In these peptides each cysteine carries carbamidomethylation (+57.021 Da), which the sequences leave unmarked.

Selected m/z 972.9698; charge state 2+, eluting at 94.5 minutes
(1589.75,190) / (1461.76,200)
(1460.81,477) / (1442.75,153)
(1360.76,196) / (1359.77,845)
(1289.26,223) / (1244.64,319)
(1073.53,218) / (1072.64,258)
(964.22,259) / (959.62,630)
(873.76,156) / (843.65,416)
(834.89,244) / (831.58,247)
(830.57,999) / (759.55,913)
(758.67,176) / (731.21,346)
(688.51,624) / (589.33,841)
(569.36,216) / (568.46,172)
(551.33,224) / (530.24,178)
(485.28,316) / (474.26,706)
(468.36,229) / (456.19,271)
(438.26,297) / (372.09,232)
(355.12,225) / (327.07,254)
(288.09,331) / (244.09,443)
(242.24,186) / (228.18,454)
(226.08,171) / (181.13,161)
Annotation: 288.09 (y2 +LR) | 474.26 (y3 +W) | 589.33 (y4 +D) | 688.51 (y5 +V) | 759.55 (y6 +A) | 830.57 (y7 +A) | 959.62 (y8 +E) | 1072.64 (y9 +L) | 1244.64 (y11 +GD) | 1359.77 (y12 +N[Deamidated]) | 1460.81 (y13 +T) | 731.21 (y13^2) | 1589.75 (y14 +E) | 242.24 (b3 +GAL) | 485.28 (b5 +NE) | 1442.75 (y13-18) | 843.65 (y15-18^2) | 468.36 (b5-17) | 568.46 (b6-18) | 569.36 (b6-17) | 964.22 (prec-18^2) | 831.58 (y7 13C) | 1073.53 (y9 13C) | 1360.76 (y12 13C) | 1461.76 (y13 13C)
Assignment: GALNETN[Deamidated]GDLEAAVDWLR [99%]
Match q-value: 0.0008 | Residues the ladder does not order: G1-L3, G8-D9, L17-R18

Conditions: Sampled organism(s): Methylorubrum extorquens PA1. The sample: strain: PA1; material: bacterial cells. Digestion: trypsin. Which instrument and fragmentation? Orbitrap Fusion and HCD. Fragments were measured at unit resolution, so match them within 0.5 m/z.